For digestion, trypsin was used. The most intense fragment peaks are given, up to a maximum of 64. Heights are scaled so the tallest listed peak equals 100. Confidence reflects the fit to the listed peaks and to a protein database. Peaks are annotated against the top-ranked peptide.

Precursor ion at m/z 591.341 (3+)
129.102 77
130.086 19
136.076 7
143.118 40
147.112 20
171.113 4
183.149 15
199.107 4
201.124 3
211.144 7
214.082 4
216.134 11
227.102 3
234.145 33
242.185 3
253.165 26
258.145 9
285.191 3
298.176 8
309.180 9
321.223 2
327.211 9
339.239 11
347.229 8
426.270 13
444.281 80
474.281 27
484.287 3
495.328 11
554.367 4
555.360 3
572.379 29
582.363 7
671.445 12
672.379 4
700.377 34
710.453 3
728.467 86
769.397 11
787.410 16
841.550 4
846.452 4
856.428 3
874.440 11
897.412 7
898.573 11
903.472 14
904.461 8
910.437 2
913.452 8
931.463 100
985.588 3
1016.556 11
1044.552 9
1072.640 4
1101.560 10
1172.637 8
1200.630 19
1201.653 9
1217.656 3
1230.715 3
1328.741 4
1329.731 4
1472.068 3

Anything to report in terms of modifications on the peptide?
Yes, the peptide has carbamidomethylation on the N-terminus.

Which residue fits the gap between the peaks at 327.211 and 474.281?
The residue mass of phenylalanine (F) is 147.068, which matches the gap of 147.070.

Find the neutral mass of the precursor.
1771.001 Da, which is the difference m/z − 1.00728 multiplied by 3.

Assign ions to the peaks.
147.112 [y1 +K], 234.145 [y2 +S], 347.229 [y3 +I], 444.281 [y4 +P], 572.379 [y5 +K], 671.445 [y6 +V], 728.467 [y7 +G], 841.550 [y8 +I], 898.573 [y9 +G], 1072.640 [y11 +SS], 171.113 [b1 +(cam)-I], 327.211 [b2 +R], 474.281 [b3 +F], 700.377 [b5 +PE], 787.410 [b6 +S], 874.440 [b7 +S], 931.463 [b8 +G], 1044.552 [b9 +I], 1101.560 [b10 +G], 1200.630 [b11 +V], 1328.741 [b12 +K], 129.102 [y1-18], 130.086 [y1-17], 216.134 [y2-18], 426.270 [y4-18], 554.367 [y5-18], 710.453 [y7-18], 769.397 [b6-18], 856.428 [b7-18], 913.452 [b8-18], 143.118 [a1], 672.379 [a5], 846.452 [a7], 903.472 [a8], 1016.556 [a9], 1172.637 [a11], 183.149 [int(PI-28)], 199.107 [int(PE-28)], 201.124 [int(IS)], 211.144 [int(PI)], 227.102 [int(PE)], 258.145 [int(SGI)], 285.191 [int(GVK)], 298.176 [int(PIS)], 339.239 [int(KPI)]

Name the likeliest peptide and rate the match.
(cam)-IRFPESSGIGVKPISK - 0.90